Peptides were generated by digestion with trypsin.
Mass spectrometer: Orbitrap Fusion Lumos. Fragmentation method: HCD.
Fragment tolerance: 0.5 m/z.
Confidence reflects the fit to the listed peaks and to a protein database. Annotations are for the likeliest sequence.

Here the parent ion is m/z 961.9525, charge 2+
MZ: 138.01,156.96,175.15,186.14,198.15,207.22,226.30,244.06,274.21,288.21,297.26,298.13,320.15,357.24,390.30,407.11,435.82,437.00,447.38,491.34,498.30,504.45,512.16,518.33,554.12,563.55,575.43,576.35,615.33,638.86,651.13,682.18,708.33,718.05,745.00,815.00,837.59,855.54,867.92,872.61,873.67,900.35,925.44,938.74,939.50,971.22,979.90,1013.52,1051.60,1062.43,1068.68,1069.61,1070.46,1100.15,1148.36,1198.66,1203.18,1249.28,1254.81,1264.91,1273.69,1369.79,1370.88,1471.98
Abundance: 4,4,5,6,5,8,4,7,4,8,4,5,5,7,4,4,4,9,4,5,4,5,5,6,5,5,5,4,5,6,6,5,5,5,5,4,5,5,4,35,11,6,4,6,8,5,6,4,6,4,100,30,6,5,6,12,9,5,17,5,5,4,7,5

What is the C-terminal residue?
R (arginine).

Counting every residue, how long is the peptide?
17 residues long.

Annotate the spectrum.
175.15: y1 +R, 288.21: y2 +L, 575.43: y4 +TW, 872.61: y7 +PTV, 1068.68: y9 +PV, 1254.81: y11 +GE, 1369.79: y12 +D, 554.12: b5, 1148.36: b11, 320.15: b3-H2O, 651.13: b6-H2O, 708.33: b7-H2O, 207.22: a2, 873.67: y7+i, 1069.61: y9+i

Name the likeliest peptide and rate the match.
FSCDTDGEPVPTVTWLR 0.99

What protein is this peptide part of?
Titin (Ttn, A2ASS6), residues 34369 to 34385.